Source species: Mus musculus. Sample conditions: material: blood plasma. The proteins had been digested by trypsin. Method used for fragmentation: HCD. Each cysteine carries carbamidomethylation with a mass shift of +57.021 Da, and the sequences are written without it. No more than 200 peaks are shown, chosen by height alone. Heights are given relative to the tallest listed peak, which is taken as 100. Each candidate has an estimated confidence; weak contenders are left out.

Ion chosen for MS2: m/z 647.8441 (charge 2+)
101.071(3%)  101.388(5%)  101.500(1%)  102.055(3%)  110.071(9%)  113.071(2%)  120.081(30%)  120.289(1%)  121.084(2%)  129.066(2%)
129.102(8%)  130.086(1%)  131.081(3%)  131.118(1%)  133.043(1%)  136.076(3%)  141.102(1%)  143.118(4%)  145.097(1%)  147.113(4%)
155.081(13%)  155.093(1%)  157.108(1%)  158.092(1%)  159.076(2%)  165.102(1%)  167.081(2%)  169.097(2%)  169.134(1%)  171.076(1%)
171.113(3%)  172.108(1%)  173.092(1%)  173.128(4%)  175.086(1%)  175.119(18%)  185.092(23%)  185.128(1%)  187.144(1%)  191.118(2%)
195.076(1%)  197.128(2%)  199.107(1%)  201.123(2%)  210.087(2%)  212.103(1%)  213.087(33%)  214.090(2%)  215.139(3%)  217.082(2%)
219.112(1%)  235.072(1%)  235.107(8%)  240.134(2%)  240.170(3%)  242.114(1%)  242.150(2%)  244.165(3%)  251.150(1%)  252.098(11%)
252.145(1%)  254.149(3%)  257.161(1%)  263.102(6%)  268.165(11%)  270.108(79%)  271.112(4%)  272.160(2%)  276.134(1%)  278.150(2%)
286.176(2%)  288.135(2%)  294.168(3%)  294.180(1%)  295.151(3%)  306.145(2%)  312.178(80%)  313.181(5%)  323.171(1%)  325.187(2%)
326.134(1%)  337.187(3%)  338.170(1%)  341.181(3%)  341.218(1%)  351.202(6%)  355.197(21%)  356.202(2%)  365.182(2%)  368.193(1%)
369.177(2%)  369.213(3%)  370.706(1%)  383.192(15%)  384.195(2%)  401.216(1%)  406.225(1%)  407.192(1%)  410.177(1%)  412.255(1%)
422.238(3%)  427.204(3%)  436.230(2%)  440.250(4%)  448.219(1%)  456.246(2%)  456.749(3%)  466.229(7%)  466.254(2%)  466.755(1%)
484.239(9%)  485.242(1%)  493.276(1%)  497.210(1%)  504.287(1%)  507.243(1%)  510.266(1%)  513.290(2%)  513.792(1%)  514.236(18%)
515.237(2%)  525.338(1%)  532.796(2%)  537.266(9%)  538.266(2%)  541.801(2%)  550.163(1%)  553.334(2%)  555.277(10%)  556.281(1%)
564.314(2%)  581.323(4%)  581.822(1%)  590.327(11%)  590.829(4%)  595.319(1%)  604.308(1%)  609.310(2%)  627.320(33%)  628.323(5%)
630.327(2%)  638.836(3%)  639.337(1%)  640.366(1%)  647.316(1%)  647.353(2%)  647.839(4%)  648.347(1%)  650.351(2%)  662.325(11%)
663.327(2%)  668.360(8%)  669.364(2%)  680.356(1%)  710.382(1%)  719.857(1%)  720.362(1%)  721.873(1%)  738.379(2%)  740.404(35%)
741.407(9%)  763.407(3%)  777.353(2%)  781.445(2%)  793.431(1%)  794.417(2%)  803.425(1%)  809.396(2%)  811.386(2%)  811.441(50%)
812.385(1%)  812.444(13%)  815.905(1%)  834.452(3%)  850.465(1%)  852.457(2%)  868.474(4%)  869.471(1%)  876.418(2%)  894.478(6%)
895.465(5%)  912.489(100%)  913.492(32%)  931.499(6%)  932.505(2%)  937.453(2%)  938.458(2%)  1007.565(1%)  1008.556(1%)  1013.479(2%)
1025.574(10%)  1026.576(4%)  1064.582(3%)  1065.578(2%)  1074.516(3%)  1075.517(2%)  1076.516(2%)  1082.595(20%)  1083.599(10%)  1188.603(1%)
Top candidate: DPGLTALLSDHR
Probability: 99%
Elemental formula: C55H91N17O19; Matched intensity: 78%; Organism: Mus musculus; Peptide ends: one end was not made by the enzyme; Stretches of unproven order: none
Marked peaks:
y1	175.12
y2	312.18
y3	427.20
y4	514.24
y5	627.32
y6	740.40
y6 2+	370.71
y7	811.44
y7 2+	406.23
y8	912.49
y8 2+	456.75
y9	1025.57
y9 2+	513.29
y10	1082.60
y10 2+	541.80
y11 2+	590.33
b2	213.09
b3	270.11
b4	383.19
b5	484.24
b6	555.28
b7	668.36
b8	781.45
b9	868.47
y1-H2O	157.11
y1-NH3	158.09
y2-H2O	294.17
y2-NH3	295.15
y3-NH3	410.18
y4-NH3	497.21
y5-H2O	609.31
y7-H2O	793.43
y7-NH3	794.42
y8-H2O	894.48
y8-NH3	895.47
y9-H2O	1007.57
y9-H2O 2+	504.29
y10-H2O	1064.58
y10-H2O 2+	532.80
y11-H2O 2+	581.32
b2-H2O	195.08
b3-H2O	252.10
b4-H2O	365.18
b5-H2O	466.23
b6-H2O	537.27
b7-H2O	650.35
b9-H2O	850.47
a2	185.09
a3	242.11
a4	355.20
a5	456.25
a7	640.37
prec-H2O 2+	638.84
prec 2+	647.84
int(GL-CO)	143.12
int(TA-CO)	145.10
int(PG)	155.08
int(GL)	171.11
int(TA)	173.09
int(LS-CO)	173.13
int(AL)	185.13
int(LT-CO)	187.14
int(LT-H2O)	197.13
int(LS)	201.12
int(LT)	215.14
int(GLT-H2O)	254.15
int(PGL)	268.17
int(GLT)	272.16
int(LTA)	286.18
int(PGLT)	369.21
int(PGLTA)	440.25
int(PGLTAL)	553.33
imm. H	110.07
b2 isotope	214.09
b3 isotope	271.11
y2 isotope	313.18
a4 isotope	356.20
b4 isotope	384.20
b5 isotope	485.24
y9 2+ isotope	513.79
y4 isotope	515.24
b6-H2O isotope	538.27
b6 isotope	556.28
y11-H2O 2+ isotope	581.82
y11 2+ isotope	590.83
y5 isotope	628.32
prec-H2O 2+ isotope	639.34
b7 isotope	669.36
y6 isotope	741.41
y7 isotope	812.44
b9 isotope	869.47
y8 isotope	913.49
y9 isotope	1026.58
y10-H2O isotope	1065.58
y10 isotope	1083.60